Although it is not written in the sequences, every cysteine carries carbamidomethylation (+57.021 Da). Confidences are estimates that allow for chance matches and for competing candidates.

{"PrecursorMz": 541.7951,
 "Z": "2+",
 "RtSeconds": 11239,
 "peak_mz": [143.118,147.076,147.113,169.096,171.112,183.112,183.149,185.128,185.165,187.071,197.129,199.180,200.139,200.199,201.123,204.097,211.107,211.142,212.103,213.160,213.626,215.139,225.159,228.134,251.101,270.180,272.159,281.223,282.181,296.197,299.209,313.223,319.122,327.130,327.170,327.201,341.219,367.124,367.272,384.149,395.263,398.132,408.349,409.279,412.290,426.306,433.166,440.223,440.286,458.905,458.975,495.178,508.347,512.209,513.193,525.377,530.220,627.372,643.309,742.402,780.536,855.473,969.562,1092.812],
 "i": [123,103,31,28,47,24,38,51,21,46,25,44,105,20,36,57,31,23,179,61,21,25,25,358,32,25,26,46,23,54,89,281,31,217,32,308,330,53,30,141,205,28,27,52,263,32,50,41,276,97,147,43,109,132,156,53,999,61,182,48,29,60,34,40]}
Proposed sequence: LGGIVLPNDGQ
Confidence: secure
PTMs: none
Molecular formula: C47H79N13O16
Theoretical neutral mass: 1081.5768 Da
Error: -1.0 ppm
Share of listed intensity explained: 71%
Bonds covered: 9 of 10
Source protein: Integrin beta-1 (ITGB1, P05556)
Location: 290-300
Neutral mass: 1081.576 Da
Identified fragments:
a_2 143.118
y_1 147.076
b_2 171.112
int(LP-CO) 183.149
int(IV-CO) 185.165
y_2-NH3 187.071
a_3 200.139
y_2 204.097
int(LP) 211.142
int(PN) 212.103
int(IV) 213.160
b_3 228.134
int(GIV) 270.180
a_4 313.223
y_3 319.122
int(PND) 327.130
int(GGIV) 327.201
b_4 341.219
int(PNDG) 384.149
a_5 412.290
y_4 433.166
b_5 440.286
y_5-H2O 512.209
y_5-NH3 513.193
y_5 530.220
y_6 643.309

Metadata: Sample organism: Homo sapiens. Conditions of this sample: strain: U2OS; material: whole cell lysate; method: SILAC (light vs heavy arginine), Q Exactive Top10 DDA. Tandem mass spectra were obtained by HCD.